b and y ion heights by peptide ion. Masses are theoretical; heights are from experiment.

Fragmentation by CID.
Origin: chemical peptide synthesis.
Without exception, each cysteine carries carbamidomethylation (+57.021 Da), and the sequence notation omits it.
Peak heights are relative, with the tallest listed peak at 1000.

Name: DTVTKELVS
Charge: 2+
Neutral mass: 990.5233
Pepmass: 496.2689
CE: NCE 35
MZ;I(rel);annotation
205.118;80;y2
217.082;90;b2
316.150;50;b3
388.232;60;y7²⁺
394.213;70;b7²⁺
417.198;70;b4
438.755;20;y8²⁺
443.748;1000;b8²⁺
447.245;20;y4
545.293;40;b5
575.340;70;y5
674.336;20;b6
676.388;340;y6
775.456;210;y7
787.420;260;b7
886.488;420;b8

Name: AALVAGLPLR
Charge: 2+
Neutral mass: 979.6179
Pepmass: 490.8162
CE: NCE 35
MZ;I(rel);annotation
175.119;10;y1
256.166;200;b3
355.234;370;b4
363.237;20;y7²⁺
385.256;470;y3
419.779;230;y8²⁺
426.271;700;b5
455.298;40;y9²⁺
483.293;120;b6
498.340;150;y4
555.361;1000;y5
596.377;400;b7
626.398;750;y6
725.467;200;y7
806.513;20;b9
838.551;20;y8

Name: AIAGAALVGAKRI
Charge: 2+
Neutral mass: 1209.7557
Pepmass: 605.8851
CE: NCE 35
MZ;I(rel);annotation
185.128;30;b2
256.166;30;b3
313.187;30;b4
378.758;40;y7²⁺
384.224;70;b5
414.277;100;y8²⁺
449.795;70;y9²⁺
455.261;190;b6
478.306;300;y10²⁺
487.335;10;y4
513.825;1000;y11²⁺
540.338;410;b12²⁺
544.357;20;y5
568.345;20;b7
570.367;100;y12²⁺
756.509;440;y7
827.546;390;y8
898.583;60;y9
955.605;120;y10
1026.642;200;y11

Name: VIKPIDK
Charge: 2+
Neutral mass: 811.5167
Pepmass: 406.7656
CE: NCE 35
MZ;I(rel);annotation
147.113;50;y1
213.160;210;b2
262.140;40;y2
300.689;110;y5²⁺
333.713;20;b6²⁺
341.255;20;b3
357.231;220;y6²⁺
375.224;20;y3
472.277;420;y4
551.392;20;b5
600.372;1000;y5
666.419;130;b6
713.456;70;y6

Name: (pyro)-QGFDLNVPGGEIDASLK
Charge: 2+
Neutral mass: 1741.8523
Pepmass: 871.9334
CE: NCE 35
MZ;I(rel);annotation
431.156;30;b4
533.293;20;y5
544.240;40;b5
646.377;20;y6
656.859;10;y13²⁺
658.283;60;b6
757.352;840;b7
775.420;30;y7
832.441;20;y8
854.404;50;b8
889.463;20;y9
911.426;20;b9
968.447;20;b10
986.515;1000;y10
1085.584;60;y11
1097.490;50;b11
1199.627;40;y12
1210.574;10;b12

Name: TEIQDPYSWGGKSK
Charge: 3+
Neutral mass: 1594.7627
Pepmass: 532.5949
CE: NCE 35
MZ;I(rel);annotation
231.098;140;b2
344.182;20;b3
476.283;20;y5
505.259;130;y9²⁺
562.772;60;y10²⁺
587.267;30;b5
626.801;180;y11²⁺
683.344;1000;y12²⁺
684.320;140;b6
747.865;40;y13²⁺
749.394;20;y7
1009.510;10;y9

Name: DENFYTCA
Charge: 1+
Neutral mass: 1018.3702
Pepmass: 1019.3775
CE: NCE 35
MZ;I(rel);annotation
351.133;100;y3
359.120;100;b3
506.188;360;b4
514.197;400;y4
661.265;180;y5
669.251;1000;b5
770.299;960;b6
775.308;210;y6
930.330;920;b7